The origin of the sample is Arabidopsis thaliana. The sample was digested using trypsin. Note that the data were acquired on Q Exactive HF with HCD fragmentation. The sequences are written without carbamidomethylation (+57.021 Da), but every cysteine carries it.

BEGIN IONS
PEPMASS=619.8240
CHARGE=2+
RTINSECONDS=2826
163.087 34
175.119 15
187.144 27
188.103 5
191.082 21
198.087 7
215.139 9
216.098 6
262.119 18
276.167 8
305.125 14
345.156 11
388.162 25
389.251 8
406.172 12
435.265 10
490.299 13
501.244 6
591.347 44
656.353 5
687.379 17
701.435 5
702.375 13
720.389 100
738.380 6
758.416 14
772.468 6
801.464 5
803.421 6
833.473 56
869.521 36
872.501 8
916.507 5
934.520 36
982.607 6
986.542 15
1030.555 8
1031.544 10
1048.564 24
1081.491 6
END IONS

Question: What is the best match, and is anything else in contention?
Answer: [Carbamyl]-FNTLETTLTR
Estimated confidence: probable, 85%

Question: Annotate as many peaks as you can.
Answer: 163.087 is a1 | 175.119 is y1 | 187.144 is int. TL-28 | 188.103 is int. NT-28 | 191.082 is b1 | 198.087 is int. NT-18 | 215.139 is int. TL | 216.098 is int. NT | 276.167 is y2 | 305.125 is b2 | 388.162 is b3-18 | 389.251 is y3 | 406.172 is b3 | 490.299 is y4 | 501.244 is b4-18 | 591.347 is y5 | 702.375 is y6-18 | 720.389 is y6 | 833.473 is y7 | 916.507 is y8-18 | 934.520 is y8 | 1030.555 is y9-18 | 1031.544 is y9-17 | 1048.564 is y9

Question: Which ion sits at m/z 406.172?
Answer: m/z: 406.172 | Ion: b3 | Description: the first 3 residues (FNT), charge 1+

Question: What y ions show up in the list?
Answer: y1, y2, y3, y4, y5, y6, y7, y8 and y9.